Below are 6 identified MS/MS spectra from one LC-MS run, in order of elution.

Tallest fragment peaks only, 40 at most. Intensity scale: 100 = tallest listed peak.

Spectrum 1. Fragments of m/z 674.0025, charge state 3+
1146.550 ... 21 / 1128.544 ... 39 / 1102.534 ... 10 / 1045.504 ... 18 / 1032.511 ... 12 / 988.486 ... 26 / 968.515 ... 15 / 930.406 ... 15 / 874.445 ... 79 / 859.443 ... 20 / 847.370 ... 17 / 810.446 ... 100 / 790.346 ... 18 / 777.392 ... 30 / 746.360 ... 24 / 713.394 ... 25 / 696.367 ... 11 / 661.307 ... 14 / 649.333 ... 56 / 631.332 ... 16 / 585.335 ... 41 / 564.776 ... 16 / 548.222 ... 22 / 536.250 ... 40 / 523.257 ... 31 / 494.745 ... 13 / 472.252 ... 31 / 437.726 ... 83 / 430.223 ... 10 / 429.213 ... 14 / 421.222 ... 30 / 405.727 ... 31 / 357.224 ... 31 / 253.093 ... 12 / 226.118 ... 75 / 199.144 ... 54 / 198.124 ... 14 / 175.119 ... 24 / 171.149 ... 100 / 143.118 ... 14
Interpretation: VVASHHDLEGTPQIDVM(ox)R (high)
Modified residues: oxidation on M17; Calculated monoisotopic mass: 2018.9844 Da; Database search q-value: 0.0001
Peak annotations: 171.149 (a(2)), 175.119 (y(1)), 198.124 (internal PQ-28), 199.144 (b(2)), 226.118 (internal PQ), 253.093 (internal HD), 357.224 (y(3)-64), 405.727 (y(7)-64^2), 421.222 (y(3)), 429.213 (y(7)-17^2), 430.223 (b(8)^2), 437.726 (y(7)^2), 472.252 (y(4)-64), 494.745 (b(9)^2), 523.257 (b(10)^2), 536.250 (y(4)), 564.776 (b(11)-18^2), 585.335 (y(5)-64), 631.332 (b(6)), 649.333 (y(5)), 713.394 (y(6)-64), 746.360 (b(7)), 777.392 (y(6)), 810.446 (y(7)-64), 859.443 (b(8)), 874.445 (y(7)), 968.515 (y(9)-64), 988.486 (b(9)), 1032.511 (y(9)), 1045.504 (b(10)), 1128.544 (b(11)-18), 1146.550 (b(11))

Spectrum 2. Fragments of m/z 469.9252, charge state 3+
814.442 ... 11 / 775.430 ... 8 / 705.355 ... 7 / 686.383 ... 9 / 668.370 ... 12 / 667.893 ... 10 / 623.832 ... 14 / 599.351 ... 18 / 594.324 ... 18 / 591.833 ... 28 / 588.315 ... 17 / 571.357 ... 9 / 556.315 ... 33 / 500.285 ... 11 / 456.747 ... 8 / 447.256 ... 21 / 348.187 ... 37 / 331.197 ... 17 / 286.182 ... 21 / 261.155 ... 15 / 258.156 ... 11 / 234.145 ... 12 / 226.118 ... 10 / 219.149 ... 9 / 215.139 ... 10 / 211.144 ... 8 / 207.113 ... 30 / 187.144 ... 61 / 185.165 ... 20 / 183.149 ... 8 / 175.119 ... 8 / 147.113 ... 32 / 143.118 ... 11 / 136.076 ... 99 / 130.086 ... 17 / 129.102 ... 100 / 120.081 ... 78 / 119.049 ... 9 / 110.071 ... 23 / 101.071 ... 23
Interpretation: TLREVSQFVSNK (high)
Modified residues: none; Calculated monoisotopic mass: 1406.7518 Da; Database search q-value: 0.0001
Peak annotations: 101.071 (imm. Q), 120.081 (imm. F), 129.102 (y(1)-18), 130.086 (y(1)-17), 147.113 (y(1)), 187.144 (a(2)), 215.139 (b(2)), 261.155 (y(2)), 348.187 (y(3)), 447.256 (y(4)), 500.285 (b(4)), 571.357 (a(5)), 588.315 (y(10)-18^2), 594.324 (y(5)), 599.351 (b(5)), 668.370 (b(6)-18), 686.383 (b(6)), 705.355 (y(6)-17), 814.442 (b(7))

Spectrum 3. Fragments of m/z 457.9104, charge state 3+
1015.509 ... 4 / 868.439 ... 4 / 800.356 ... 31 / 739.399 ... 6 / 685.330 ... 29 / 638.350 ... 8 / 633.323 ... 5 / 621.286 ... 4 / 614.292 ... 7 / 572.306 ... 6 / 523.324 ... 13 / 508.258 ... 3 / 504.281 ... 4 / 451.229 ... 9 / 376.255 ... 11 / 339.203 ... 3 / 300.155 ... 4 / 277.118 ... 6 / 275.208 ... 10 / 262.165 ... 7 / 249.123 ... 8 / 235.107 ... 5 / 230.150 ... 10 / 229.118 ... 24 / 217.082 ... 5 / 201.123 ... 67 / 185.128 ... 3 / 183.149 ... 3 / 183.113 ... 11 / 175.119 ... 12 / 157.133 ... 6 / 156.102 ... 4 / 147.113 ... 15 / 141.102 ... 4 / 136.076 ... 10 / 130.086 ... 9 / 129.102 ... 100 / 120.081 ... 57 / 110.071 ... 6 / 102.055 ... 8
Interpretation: DLKFETDFTKK (high)
Modified residues: none; Calculated monoisotopic mass: 1370.7082 Da; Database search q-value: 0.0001
Peak annotations: 102.055 (imm. E), 120.081 (imm. F), 129.102 (y(1)-18), 130.086 (y(1)-17), 147.113 (y(1)), 201.123 (a(2)), 217.082 (internal TD), 229.118 (b(2)), 230.150 (internal TK), 249.123 (internal FT), 262.165 (y(4)^2), 275.208 (y(2)), 277.118 (internal FE), 339.203 (b(3)-18), 376.255 (y(3)), 504.281 (b(4)), 508.258 (y(8)^2), 523.324 (y(4)), 572.306 (y(9)^2), 633.323 (b(5)), 638.350 (y(5)), 739.399 (y(6)), 868.439 (y(7)), 1015.509 (y(8))

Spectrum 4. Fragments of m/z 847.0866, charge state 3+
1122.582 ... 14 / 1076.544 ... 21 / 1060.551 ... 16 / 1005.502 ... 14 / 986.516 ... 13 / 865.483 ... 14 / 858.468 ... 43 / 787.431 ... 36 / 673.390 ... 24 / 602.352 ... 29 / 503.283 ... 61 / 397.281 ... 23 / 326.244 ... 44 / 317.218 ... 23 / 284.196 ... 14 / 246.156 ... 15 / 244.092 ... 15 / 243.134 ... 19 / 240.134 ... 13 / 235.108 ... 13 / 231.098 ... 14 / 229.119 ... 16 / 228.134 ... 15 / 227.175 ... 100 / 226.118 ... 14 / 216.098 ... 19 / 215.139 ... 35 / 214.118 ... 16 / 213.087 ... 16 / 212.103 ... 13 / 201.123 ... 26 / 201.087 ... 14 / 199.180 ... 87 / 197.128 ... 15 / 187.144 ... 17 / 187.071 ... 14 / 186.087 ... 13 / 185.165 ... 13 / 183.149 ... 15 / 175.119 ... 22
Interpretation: IIVAYWSQTGNTEAM(ox)ANAVGEGIK (fairly high)
Modified residues: oxidation on M15; Calculated monoisotopic mass: 2538.2424 Da; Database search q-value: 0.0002
Peak annotations: 186.087 (internal AN), 187.071 (internal GE), 199.180 (a(2)), 201.087 (internal EA), 213.087 (internal TE-18), 216.098 (internal SQ), 227.175 (b(2)), 228.134 (internal AVG), 231.098 (internal TE), 235.108 (internal AY), 244.092 (internal GEG), 284.196 (internal IVA), 317.218 (y(3)), 326.244 (b(3)), 397.281 (b(4)), 503.283 (y(5)), 602.352 (y(6)), 673.390 (y(7)), 787.431 (y(8)), 858.468 (y(9)), 1005.502 (y(10)), 1076.544 (y(11))

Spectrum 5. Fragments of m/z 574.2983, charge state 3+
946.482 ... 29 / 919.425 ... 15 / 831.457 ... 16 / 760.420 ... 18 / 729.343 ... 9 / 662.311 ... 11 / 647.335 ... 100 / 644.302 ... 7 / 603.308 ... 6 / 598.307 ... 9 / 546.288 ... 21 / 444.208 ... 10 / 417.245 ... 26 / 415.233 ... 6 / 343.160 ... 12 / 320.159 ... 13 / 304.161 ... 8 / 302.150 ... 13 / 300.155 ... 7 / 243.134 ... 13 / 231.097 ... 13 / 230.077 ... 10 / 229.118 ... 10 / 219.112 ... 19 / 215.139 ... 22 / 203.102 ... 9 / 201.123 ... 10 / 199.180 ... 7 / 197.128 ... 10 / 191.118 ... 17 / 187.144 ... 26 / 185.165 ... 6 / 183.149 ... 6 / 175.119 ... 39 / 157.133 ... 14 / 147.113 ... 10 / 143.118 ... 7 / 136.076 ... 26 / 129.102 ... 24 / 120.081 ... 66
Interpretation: FATINDIDAITELER (high)
Modified residues: none; Calculated monoisotopic mass: 1719.8679 Da; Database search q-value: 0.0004
Peak annotations: 120.081 (imm. F), 175.119 (y(1)), 187.144 (internal TI-28), 191.118 (a(2)), 197.128 (internal TI-18), 201.123 (internal DI-28), 203.102 (internal TE-28), 215.139 (internal TI), 219.112 (b(2)), 229.118 (internal DI), 230.077 (internal ND), 231.097 (internal TE), 243.134 (internal EL), 300.155 (internal IDA), 302.150 (b(3)-18), 304.161 (y(2)), 320.159 (b(3)), 343.160 (internal IND), 415.233 (b(4)-18), 417.245 (y(3)), 444.208 (internal TIND), 546.288 (y(4)), 644.302 (b(6)-18), 647.335 (y(5)), 662.311 (b(6)), 760.420 (y(6)), 831.457 (y(7)), 946.482 (y(8))

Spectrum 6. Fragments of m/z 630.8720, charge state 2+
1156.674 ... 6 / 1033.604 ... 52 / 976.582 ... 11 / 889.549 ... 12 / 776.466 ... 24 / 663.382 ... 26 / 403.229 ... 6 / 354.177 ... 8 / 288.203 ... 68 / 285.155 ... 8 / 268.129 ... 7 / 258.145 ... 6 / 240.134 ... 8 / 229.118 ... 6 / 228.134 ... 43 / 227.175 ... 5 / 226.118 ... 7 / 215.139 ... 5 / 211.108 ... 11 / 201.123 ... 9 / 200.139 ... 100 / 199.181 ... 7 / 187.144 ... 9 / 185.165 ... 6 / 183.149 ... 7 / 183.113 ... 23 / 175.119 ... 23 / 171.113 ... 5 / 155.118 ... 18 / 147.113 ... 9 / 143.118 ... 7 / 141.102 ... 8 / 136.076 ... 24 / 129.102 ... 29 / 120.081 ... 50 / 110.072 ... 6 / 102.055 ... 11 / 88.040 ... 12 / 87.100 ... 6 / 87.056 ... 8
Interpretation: NLGSLIFIDLR (high)
Modified residues: none; Calculated monoisotopic mass: 1259.7238 Da; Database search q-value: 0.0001
Peak annotations: 87.056 (a(1)), 88.040 (imm. D), 120.081 (imm. F), 143.118 (internal LG-28), 171.113 (internal LG), 175.119 (y(1)), 183.113 (internal SL-18), 199.181 (internal LI-28), 200.139 (a(2)), 201.123 (internal SL), 211.108 (b(2)-17), 227.175 (internal LI), 228.134 (b(2)), 229.118 (internal ID), 240.134 (internal LGS-18), 258.145 (internal LGS), 268.129 (b(3)-17), 285.155 (b(3)), 288.203 (y(2)), 354.177 (b(4)-18), 403.229 (y(3)), 663.382 (y(5)), 776.466 (y(6)), 889.549 (y(7)), 976.582 (y(8)), 1033.604 (y(9))

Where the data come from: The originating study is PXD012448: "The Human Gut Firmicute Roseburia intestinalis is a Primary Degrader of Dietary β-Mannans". The sample material stems from Roseburia intestinalis L1-82. Conditions of this sample: strain: L1-82; genome: PRJNA30005; medium: YCFA with 0.5% glucose; time: mid-exponential phase. Digestion enzyme: trypsin. The mass spectrometer used was Q Exactive, with HCD as the fragmentation method.